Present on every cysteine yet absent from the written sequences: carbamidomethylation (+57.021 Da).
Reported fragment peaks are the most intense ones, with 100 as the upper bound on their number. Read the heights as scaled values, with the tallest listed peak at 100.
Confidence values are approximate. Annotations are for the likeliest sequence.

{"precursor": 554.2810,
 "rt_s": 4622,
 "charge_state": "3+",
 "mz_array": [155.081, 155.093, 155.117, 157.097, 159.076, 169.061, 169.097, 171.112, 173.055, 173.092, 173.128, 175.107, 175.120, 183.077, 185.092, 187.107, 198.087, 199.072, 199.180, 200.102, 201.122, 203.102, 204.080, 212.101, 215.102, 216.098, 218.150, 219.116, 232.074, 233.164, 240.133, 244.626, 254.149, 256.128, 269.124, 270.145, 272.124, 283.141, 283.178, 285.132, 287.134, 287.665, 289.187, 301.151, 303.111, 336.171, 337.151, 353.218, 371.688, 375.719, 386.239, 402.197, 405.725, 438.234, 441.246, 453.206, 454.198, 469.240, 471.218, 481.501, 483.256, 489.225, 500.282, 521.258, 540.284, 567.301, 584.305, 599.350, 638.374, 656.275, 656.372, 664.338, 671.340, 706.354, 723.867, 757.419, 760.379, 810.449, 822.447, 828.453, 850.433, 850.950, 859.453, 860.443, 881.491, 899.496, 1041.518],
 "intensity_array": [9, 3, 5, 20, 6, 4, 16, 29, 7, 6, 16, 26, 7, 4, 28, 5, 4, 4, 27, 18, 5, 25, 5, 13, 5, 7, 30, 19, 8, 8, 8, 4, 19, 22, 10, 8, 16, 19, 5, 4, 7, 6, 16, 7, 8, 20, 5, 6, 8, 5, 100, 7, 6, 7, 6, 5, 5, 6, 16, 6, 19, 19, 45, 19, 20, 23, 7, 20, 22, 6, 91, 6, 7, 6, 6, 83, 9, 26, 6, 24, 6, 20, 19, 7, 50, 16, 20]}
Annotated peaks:
218.150  y2
289.187  y3
386.239  y4
500.282  y5
599.350  y6
656.372  y7
757.419  y8
828.453  y9
899.496  y10
203.102  b2
402.197  b4
489.225  b5
201.122  y2-NH3
483.256  y5-NH3
810.449  y9-H2O
405.725  y9-H2O^2+
441.246  y10-H2O^2+
1041.518  y11-H2O
521.258  y11-H2O^2+
185.092  b2-H2O
256.128  b3-H2O
471.218  b5-H2O
584.305  b6-H2O
175.107  a2
155.081  internal TA-H2O
157.097  internal GV
159.076  internal TG
169.097  internal PA
173.092  internal TA
198.087  internal QS-H2O
200.102  internal AQ
204.080  internal CA-CO
212.101  internal NP
216.098  internal QS
232.074  internal CA
240.133  internal PAA
269.124  internal AQS-H2O
283.141  internal NPA
287.134  internal AQS
301.151  internal TAQ
303.111  internal CAA
Likeliest peptide: TTAQSICAATGVNPAAK
Probability correct: 99%
Modified residues: only the fixed ones | Chemical formula: C68H117N21O25S | Calculated monoisotopic mass: 1659.8250 Da | Error: -2.3 ppm | Cleavages seen: 12 of 16 | Source protein: Small ribosomal subunit protein uS13 (rpsM, Q9HWF7) | Location: 28-44 | Protein's organism: Pseudomonas aeruginosa | Residues the ladder does not order: A3-Q4, I6-C7, A16-K17

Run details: Species sampled: Pseudomonas aeruginosa PAO1. Digestion of the proteins employed trypsin. Spectrometer: Q Exactive.